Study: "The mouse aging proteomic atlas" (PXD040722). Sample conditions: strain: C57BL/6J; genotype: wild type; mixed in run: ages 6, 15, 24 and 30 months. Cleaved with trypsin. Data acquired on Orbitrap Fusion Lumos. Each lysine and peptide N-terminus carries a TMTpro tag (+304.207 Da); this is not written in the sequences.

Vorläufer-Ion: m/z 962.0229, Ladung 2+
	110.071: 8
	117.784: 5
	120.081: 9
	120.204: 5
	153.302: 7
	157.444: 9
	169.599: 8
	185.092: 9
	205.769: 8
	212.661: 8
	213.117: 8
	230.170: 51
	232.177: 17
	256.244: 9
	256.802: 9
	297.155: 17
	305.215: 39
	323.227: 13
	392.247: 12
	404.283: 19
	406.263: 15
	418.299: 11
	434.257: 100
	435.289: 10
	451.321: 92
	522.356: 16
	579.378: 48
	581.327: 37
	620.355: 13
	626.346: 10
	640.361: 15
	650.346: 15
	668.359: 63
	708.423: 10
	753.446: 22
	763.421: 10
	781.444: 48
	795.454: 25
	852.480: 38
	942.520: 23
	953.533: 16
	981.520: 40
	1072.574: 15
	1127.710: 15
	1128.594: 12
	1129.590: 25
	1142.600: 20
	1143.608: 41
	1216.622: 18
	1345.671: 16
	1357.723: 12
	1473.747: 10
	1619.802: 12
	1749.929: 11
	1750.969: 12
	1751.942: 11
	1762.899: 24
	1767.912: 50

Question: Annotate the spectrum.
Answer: [(120.081, "Imm-F"), (305.215, "tag ion"), (406.263, "a1"), (434.257, "b1"), (451.321, "y1"), (522.356, "y2"), (579.378, "y3"), (581.327, "b2"), (640.361, "a3"), (650.346, "b3-18"), (668.359, "b3"), (708.423, "y4"), (753.446, "a4"), (781.444, "b4"), (795.454, "y5"), (852.480, "b5"), (942.520, "y6"), (953.533, "a6"), (981.520, "b6"), (1128.594, "b7"), (1142.600, "y8")]

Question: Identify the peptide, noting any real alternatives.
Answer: EFSIAEFSEGAK, probability 99%